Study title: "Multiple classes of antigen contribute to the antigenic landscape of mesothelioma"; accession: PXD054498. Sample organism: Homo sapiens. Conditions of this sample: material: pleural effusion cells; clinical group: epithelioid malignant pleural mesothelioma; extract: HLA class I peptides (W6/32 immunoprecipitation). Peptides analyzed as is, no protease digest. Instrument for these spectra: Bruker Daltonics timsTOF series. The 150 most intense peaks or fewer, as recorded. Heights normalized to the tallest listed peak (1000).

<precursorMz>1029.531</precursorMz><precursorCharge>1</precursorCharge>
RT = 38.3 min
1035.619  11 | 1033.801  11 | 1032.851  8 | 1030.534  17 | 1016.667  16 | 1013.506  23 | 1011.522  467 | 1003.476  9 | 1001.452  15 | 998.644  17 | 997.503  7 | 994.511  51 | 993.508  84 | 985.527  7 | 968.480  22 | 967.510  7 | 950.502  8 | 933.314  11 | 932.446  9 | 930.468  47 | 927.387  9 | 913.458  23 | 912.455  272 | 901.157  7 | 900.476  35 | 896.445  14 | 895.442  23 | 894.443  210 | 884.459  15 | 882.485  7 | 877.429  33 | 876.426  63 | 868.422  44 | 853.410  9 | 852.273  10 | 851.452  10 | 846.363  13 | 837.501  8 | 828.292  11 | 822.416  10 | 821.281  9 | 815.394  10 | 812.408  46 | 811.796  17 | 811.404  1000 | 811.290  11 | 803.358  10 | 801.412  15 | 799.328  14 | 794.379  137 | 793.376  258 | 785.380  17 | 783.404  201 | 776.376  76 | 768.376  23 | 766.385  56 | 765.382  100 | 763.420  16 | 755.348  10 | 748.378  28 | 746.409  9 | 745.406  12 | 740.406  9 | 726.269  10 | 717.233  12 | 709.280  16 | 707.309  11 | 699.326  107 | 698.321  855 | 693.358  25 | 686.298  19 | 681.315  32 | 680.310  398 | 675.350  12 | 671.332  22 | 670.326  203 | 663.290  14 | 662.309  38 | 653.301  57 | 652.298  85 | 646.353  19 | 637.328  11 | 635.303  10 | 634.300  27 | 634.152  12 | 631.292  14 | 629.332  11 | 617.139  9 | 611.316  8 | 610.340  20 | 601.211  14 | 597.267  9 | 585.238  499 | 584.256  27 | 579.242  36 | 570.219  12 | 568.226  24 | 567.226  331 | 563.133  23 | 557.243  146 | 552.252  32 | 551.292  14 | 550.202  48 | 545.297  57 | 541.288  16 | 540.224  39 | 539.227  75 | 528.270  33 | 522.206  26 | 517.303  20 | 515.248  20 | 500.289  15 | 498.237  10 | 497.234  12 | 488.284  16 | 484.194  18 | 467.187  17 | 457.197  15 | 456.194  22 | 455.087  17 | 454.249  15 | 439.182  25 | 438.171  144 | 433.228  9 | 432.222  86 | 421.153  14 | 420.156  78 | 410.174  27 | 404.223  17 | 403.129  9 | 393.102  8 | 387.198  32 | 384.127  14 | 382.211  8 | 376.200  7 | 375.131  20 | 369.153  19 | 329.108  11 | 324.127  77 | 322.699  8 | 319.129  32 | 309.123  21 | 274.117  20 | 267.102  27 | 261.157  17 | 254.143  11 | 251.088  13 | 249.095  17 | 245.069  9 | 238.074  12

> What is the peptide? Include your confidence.
1. EHGNFLITV 99%

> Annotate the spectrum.
internal FL 261.157 | b2 267.102 | internal HGN 309.123 | b3 324.127 | a4 410.174 | b4-H2O 420.156 | b4-H2O 13C 421.153 | internal GNFL 432.222 | internal GNFL 13C 433.228 | b4 438.171 | b4 13C 439.182 | internal HGNF 456.194 | internal NFLI 488.284 | a5 557.243 | b5-H2O 567.226 | b5-H2O 13C 568.226 | b5 585.238 | a6 670.326 | a6 13C 671.332 | b6-H2O 680.310 | b6-H2O 13C 681.315 | b6 698.321 | b6 13C 699.326 | y7-H2O 745.406 | y7-H2O 13C 746.409 | y7 763.420 | a7 783.404 | b7 811.404 | b7 13C 812.408 | y8-H2O 882.485 | a8 884.459 | b8-H2O 894.443 | b8-H2O 13C 895.442 | b8-H2O 13C2 896.445 | y8 900.476 | b8 912.455 | b8 13C 913.458 | precursor-H2O 1011.522

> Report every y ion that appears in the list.
y7 and y8.

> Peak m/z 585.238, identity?
The ion b5 accounts for m/z 585.238: the first 5 residues (EHGNF), charge 1+.